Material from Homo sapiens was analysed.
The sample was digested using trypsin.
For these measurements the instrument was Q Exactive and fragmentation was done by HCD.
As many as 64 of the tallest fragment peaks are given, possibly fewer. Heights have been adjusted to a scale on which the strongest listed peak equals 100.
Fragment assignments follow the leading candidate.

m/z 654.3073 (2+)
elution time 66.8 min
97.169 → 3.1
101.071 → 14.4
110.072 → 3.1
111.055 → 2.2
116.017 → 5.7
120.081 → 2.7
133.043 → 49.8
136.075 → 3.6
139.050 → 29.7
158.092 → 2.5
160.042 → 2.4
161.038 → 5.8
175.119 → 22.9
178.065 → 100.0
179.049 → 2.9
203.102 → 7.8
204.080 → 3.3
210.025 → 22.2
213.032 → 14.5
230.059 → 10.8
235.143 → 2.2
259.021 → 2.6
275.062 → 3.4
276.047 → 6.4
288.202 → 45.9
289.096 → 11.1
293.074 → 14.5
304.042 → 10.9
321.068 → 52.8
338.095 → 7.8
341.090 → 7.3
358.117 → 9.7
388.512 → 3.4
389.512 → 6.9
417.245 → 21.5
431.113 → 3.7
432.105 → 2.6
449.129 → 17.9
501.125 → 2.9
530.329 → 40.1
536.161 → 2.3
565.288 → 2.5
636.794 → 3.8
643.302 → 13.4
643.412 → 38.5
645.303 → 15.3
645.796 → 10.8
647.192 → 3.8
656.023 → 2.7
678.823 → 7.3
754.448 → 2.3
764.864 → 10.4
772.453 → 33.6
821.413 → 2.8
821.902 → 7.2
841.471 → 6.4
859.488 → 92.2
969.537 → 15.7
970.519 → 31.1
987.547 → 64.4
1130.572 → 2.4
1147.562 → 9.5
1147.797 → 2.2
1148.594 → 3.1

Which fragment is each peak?
imm(Q) 101.071; a1 133.043; y1-17 158.092; y1 175.119; y2 288.202; int C[+57.0215]Q 289.096; a2 293.074; b2 321.068; y3 417.245; b3-18 431.113; b3-17 432.105; b3 449.129; y4 530.329; b4 536.161; y9-18^2 565.288; y5 643.412; precursor-18^2 645.303; precursor-17^2 645.796; b5-18 647.192; y6-18 754.448; y6 772.453; y7-18 841.471; y7 859.488; y8-18 969.537; y8-17 970.519; y8 987.547

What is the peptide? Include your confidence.
C[+57.0215]C[+57.0215]QSEILELR
P(correct): 0.99

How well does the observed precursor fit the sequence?
The calculated m/z equals 654.3078; accordingly, the error equals -0.7 ppm.

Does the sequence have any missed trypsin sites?
Missed cleavages: none.